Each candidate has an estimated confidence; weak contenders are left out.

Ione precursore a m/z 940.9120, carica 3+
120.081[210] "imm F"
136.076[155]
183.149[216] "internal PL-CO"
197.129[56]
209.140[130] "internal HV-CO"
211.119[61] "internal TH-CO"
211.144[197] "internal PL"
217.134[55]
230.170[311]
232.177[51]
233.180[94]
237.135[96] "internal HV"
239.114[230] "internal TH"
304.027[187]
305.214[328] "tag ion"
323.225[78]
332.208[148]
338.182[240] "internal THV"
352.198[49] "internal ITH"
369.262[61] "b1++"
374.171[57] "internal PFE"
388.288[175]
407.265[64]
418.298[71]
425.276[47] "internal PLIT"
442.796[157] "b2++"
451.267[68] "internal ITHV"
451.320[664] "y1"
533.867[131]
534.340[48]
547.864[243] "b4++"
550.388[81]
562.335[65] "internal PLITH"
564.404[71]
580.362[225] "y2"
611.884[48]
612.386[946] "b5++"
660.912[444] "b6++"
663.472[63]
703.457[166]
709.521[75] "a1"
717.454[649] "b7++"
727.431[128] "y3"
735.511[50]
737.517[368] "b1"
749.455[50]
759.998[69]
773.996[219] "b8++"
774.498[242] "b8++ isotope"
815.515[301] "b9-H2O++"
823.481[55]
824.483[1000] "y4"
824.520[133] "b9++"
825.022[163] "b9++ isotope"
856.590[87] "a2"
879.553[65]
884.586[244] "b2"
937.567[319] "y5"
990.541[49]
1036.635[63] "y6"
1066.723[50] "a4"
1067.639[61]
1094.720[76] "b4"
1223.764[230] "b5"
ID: (+304.21)-K(+304.21)FPLEPLITHVLPFEK(+304.21)
Est. probability: 0.99
PTMs: a TMTpro tag on the N-terminus, a TMTpro tag on K1 and a TMTpro tag on K16 | Calculated mass: 2819.7135 Da | Explained intensity: 79% | Bonds covered: 14 of 15 | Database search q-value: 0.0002 | Order not fixed by the main ion series: P3-L4

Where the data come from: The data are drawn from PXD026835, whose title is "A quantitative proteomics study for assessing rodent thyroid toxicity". The sample was obtained from Rattus norvegicus. Sample conditions: strain: Wistar (RjHan:WI), male; material: liver; fraction: 1. The protease here was trypsin. MS2 spectra: HCD, acquired on Q Exactive HF.